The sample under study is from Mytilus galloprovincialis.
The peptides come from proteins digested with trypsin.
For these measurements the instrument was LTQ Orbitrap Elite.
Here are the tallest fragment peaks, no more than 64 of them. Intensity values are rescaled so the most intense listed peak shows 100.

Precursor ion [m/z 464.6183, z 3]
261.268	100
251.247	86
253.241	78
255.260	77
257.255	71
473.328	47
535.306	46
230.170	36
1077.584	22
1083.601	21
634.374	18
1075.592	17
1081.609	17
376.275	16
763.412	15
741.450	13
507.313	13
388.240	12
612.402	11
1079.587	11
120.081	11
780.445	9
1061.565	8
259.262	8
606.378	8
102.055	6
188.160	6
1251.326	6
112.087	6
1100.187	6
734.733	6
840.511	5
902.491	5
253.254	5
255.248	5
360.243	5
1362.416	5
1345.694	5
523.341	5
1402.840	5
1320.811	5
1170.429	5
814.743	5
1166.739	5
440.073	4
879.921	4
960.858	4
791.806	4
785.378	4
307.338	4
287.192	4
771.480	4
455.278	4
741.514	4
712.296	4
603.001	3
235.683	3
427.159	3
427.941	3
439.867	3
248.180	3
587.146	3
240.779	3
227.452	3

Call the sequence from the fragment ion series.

Converting the precursor at m/z 464.6183 (3+) to neutral mass gives 1390.833 Da.

b ions in order from the N-terminus, measured from a proton (1.007):
b1 287.192: +286.185 = G with the terminal +229.16
b2 388.240: +101.048 = T
b3 535.306: +147.066 = F
b4 634.374: +99.068 = V
b5 763.412: +129.038 = E
From the final b ion to the whole peptide (MH+ minus water): 610.42 = a gap, not read here

That gives [TMT6plex]-GTFVE[gap 610.42]; these steps do not settle the rest.

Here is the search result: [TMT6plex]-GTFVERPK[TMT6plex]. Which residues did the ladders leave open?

The gap of 610.42 is RPK[TMT6plex], calculated 610.412.
The whole peptide comes to 1390.834 Da, against 1390.833 measured.

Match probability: 0.99
Assignments: imm(E) = 102.055, imm(R-17) = 112.087, imm(F) = 120.081, tag ion = 230.170, b1 = 287.192, a2 = 360.243, y1 = 376.275, b2 = 388.240, y2 = 473.328, a3 = 507.313, b3 = 535.306, a4 = 606.378, y3-17 = 612.402, b4 = 634.374, y4-17 = 741.450, b5 = 763.412, y5-17 = 840.511, b6-17 = 902.491